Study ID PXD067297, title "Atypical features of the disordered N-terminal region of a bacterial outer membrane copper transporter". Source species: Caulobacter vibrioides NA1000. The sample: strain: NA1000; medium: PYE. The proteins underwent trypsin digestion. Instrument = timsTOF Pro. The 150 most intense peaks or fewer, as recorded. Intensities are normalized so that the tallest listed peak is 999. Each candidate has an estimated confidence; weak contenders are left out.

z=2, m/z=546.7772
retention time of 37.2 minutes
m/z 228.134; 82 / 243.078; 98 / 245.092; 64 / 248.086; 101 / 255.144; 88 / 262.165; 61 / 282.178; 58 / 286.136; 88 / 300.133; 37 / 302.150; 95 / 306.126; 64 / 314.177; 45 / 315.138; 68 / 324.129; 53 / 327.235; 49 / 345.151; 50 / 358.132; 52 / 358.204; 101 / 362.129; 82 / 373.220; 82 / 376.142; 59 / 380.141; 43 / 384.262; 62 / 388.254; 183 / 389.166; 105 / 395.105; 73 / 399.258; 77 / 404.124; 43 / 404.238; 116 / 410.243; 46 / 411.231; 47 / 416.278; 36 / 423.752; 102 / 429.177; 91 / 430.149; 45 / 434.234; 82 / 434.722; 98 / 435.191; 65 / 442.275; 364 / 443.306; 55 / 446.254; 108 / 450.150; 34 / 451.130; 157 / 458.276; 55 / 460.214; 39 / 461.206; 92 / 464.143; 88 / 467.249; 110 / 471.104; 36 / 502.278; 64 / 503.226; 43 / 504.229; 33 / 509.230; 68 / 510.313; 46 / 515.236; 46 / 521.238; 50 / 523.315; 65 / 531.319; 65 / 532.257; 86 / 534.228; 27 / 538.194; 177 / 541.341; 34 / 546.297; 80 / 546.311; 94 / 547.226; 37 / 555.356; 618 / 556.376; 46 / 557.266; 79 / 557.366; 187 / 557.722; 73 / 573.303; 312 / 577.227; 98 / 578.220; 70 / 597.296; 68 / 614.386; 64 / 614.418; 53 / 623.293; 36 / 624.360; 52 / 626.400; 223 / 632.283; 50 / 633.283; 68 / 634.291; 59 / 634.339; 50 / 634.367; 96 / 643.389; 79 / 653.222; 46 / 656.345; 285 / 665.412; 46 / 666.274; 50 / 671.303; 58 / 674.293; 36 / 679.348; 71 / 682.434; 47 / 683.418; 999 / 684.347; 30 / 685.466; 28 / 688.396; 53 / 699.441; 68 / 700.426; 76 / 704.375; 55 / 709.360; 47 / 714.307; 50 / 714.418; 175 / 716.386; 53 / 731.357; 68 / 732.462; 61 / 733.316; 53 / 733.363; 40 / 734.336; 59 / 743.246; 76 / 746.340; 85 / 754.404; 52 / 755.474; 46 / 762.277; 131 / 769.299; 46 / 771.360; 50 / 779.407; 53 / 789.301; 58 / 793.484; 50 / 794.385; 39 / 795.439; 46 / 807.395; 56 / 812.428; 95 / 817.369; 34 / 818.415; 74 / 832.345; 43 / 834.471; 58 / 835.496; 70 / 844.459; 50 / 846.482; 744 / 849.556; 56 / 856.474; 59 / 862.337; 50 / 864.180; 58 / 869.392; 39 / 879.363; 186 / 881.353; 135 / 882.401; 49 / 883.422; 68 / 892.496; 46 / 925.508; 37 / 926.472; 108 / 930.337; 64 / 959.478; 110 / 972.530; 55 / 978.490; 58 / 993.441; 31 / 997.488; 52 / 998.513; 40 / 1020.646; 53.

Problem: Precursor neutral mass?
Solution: The calculation (m/z − 1.00728) × 2 returns 1091.540 Da.

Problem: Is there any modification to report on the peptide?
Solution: No reportable modification.

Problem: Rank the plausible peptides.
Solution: DMYGALGIPR (confidence 0.99)

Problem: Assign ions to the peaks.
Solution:
- y2-NH3, 255.144
- y8^2, 423.752
- y4, 442.275
- b5, 538.194
- y5, 555.356
- y6, 626.400
- y7, 683.418
- y8, 846.482

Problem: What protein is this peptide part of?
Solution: FMN-binding nitroreductase family enzyme (CCNA_00327, A0A0H3C5M4), residues 95 to 104.

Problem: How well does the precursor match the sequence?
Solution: Calculated m/z 546.7790 implies an error of -3.2 ppm.

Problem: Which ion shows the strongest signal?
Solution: The ion y7 accounts for m/z 683.418: the last 7 residues (GALGIPR), charge 1+.

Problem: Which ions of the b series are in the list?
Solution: b5.